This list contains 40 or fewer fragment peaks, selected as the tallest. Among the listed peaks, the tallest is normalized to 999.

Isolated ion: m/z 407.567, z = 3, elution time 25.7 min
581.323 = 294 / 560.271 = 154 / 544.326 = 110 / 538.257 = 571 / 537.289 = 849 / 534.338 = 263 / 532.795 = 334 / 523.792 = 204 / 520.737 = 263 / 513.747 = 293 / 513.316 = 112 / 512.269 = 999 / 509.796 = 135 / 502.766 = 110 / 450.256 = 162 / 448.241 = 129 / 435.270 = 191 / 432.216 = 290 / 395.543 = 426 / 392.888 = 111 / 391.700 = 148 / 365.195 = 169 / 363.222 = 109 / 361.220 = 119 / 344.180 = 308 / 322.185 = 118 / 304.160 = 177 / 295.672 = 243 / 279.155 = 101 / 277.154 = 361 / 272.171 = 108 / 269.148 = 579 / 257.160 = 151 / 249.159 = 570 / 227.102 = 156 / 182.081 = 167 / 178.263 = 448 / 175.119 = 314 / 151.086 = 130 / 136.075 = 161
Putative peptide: RSATRDVIFR
ID confidence: high
Next best: -
Mods: none
Monoisotopic mass: 1219.6786 Da
Share of listed intensity explained: 18%
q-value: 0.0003
From protein: Tensin-3 (TNS3, Q68CZ2)
Position in protein: 250-259
Organism: Homo sapiens
Measured neutral mass: 1219.679 Da
Matched peaks: y1 at 175.119 | y2 at 322.185 | b6(2+) at 344.180 | y3 at 435.270 | b8(2+) at 450.256 | b9(2+) at 523.792 | y9(2+) at 532.795 | y4 at 534.338

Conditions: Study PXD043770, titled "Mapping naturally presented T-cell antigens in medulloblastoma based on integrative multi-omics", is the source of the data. The sample analysed here came from Homo sapiens. Conditions of this sample: material: brain tumor tissue; clinical group: medulloblastoma; extract: HLA class I immunoprecipitation (W6/32). The spectra come from peptides that were not subjected to protease digestion. Fragmentation by CID; spectra measured on Orbitrap Fusion Lumos.